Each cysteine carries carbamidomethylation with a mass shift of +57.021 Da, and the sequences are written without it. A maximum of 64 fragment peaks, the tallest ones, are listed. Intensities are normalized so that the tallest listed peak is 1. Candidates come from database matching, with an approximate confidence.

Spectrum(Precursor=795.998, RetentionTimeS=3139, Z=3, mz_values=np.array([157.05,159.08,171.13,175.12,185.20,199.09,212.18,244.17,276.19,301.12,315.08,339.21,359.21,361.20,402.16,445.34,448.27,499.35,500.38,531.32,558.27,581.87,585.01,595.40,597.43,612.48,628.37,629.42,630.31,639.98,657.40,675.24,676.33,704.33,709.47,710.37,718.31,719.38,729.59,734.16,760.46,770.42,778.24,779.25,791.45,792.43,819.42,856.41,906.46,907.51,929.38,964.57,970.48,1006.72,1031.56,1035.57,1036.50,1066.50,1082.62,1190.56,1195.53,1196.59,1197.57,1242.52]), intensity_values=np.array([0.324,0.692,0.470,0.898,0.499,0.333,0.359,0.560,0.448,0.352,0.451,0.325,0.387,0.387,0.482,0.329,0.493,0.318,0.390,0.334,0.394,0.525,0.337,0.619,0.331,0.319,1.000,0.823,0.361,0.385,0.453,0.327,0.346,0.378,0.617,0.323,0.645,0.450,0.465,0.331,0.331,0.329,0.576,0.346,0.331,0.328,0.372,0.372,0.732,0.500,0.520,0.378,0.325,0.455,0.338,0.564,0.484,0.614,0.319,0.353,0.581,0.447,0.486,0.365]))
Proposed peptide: AGDWKCPNPTCENM[+15.9949]NFSWR, probability 99%
Modifications: oxidation on M14; Elemental formula: C101H144N30O32S3; Calculated monoisotopic mass: 2384.9725 Da; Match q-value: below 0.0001; Precursor neutral mass: 2384.972 Da; Residues whose order the peaks leave open: A1-D3, W4-K5, P7-N8, P9-E12
Ions assigned: y1 at 175.12; W immonium at 159.08; b6 at 718.31; y4 at 595.40; y5 at 709.47; b3 at 244.17; b8 at 929.38; y3 at 448.27; y11^2+ at 729.59; b5 at 558.27; y2 at 361.20; y6 at 856.41; y7 at 970.48; y5 isotope at 710.37

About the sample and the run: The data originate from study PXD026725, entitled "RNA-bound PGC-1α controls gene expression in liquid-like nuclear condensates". This one is from Mus musculus. Digestion protease: trypsin. Fragment tolerance: 0.5 m/z.